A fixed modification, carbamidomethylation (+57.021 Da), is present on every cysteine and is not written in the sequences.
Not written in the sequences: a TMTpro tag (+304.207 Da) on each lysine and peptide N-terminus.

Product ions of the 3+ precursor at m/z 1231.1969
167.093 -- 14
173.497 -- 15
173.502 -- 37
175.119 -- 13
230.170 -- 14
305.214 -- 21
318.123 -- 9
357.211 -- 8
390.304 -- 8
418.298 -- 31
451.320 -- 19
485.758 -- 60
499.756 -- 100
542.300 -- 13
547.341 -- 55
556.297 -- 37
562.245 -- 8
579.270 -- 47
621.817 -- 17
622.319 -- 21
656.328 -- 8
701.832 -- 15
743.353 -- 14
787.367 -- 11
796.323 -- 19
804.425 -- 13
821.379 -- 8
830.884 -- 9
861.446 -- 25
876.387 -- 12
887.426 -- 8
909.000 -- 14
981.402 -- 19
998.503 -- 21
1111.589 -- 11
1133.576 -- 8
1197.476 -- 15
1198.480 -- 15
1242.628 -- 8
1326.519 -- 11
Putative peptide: IEPCGHLMCTSCLTSWQESEGQGCPFCR
Conf.: confident
Modified residues: only the fixed ones; Molecular formula: C146[13C]7H236N42[15N]2O50S6; Precursor error: -2.4 ppm; Explained intensity: 68%; Bonds covered: 14 of 27; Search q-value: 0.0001; Protein match: E3 ubiquitin-protein ligase CBL (Cbl, A0A8I6G3R2); Position in protein: 392-419; Taxon: Rattus norvegicus; Measured neutral mass: 3690.569 Da
Peaks accounted for: 175.12 y1; 305.21 cleaved tag; 318.12 y2-NH3; 390.30 a1; 418.30 b1; 499.76 b6^2; 547.34 b2; 556.30 b7^2; 562.25 y4-NH3; 579.27 y4; 621.82 b8^2; 622.32 b8^2 13C; 701.83 b9^2; 743.35 b10-H2O^2; 796.32 y6; 804.43 b4; 861.45 b5; 981.40 y8; 998.50 b6; 1111.59 b7; 1197.48 y10; 1198.48 y10 13C; 1242.63 b8; 1326.52 y11

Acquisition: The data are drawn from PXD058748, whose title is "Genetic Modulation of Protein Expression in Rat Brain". The biological material was derived from Rattus norvegicus. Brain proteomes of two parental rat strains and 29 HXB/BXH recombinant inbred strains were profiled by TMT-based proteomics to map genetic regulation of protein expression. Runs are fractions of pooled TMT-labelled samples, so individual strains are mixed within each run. Experimental condition: material: whole brain. Digest: trypsin. Spectra were recorded on Orbitrap Fusion using HCD fragmentation.